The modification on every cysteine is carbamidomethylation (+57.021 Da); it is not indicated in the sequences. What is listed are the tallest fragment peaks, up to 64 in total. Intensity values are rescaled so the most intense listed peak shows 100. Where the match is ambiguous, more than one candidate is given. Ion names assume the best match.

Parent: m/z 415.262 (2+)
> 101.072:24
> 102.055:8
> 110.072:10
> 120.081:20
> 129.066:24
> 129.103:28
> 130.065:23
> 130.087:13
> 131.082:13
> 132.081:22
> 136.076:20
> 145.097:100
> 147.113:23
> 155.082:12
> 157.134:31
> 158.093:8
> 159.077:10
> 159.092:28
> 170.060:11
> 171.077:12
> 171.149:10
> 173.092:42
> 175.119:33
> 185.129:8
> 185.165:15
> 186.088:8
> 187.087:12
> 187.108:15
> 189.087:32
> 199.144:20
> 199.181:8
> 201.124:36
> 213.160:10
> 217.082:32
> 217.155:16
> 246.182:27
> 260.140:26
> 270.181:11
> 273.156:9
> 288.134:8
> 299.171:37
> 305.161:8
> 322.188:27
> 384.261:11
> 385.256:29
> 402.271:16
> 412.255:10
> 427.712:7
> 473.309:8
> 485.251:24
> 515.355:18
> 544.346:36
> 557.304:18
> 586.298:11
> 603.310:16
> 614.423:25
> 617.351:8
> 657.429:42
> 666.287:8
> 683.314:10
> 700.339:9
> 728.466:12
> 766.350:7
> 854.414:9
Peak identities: 147.113 is y(1) +K, 246.182 is y(2) +V, 473.309 is y(4) +NI, 544.346 is y(5) +A, 657.429 is y(6) +I, 728.466 is y(7) +A, 173.092 is b(2) +TA, 129.103 is y(1)-H2O, 130.087 is y(1)-NH3, 155.082 is b(2)-H2O, 145.097 is a(2), 299.171 is internal IAN, 412.255 is internal IANI
Best candidate: TAIANIVK
Probability correct: 99%
PTMs: none
Calculated mass: 828.5069 Da
Bond coverage: 6 of 7
Protein: T-complex protein 1 subunit alpha (LOC116288248, A0A6P8H3E5)
Position in protein: 32-39
Stretches of unproven order: N5-I6

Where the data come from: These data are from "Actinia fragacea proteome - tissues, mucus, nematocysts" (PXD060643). Species sampled: Actinia fragacea. Recorded for this sample: extract: SDT buffer protein extract, trypsin digest. The proteins were cleaved with trypsin. These are HCD spectra acquired on Q Exactive HF.